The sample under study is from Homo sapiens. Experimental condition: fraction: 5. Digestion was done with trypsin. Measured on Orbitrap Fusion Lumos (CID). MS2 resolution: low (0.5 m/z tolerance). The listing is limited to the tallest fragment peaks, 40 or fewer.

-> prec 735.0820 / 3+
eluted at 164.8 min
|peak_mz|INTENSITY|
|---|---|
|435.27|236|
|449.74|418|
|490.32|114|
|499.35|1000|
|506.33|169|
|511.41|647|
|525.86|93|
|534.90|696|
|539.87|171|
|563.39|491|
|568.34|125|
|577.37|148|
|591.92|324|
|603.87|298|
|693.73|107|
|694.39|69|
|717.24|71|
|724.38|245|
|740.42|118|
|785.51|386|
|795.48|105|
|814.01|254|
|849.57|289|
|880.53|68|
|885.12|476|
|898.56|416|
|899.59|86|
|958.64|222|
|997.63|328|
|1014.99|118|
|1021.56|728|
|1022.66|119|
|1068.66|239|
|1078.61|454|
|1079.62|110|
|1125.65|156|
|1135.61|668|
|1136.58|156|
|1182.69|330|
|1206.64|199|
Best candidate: (+229.16)-LALEELVAGGPEAFAAFLR
Confidence: confident
Modifications: a TMT 6/10/11-plex tag on the N-terminus | Calculated mass: 2202.2251 Da | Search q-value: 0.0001 | Organism: Homo sapiens | Neutral mass: 2202.224 Da | Order not fixed by the main ion series: L1-E5, P11-E12
Fragment ions: 435.27 y3; 506.33 y4; 577.37 y5; 724.38 y6; 795.48 y7; 1021.56 y9; 511.41 y9(2+); 1078.61 y10; 539.87 y10(2+); 1135.61 y11; 568.34 y11(2+); 1206.64 y12; 603.87 y12(2+); 785.51 b5; 898.56 b6; 997.63 b7; 1068.66 b8; 1125.65 b9; 563.39 b9(2+); 1182.69 b10; 591.92 b10(2+); 740.42 b13(2+); 814.01 b14(2+); 849.57 b15(2+); 885.12 b16(2+); 958.64 b17(2+); 1014.99 b18(2+); 880.53 b6-H2O; 499.35 a3; 899.59 b6 13C; 1022.66 y9 13C; 1079.62 y10 13C; 1136.58 y11 13C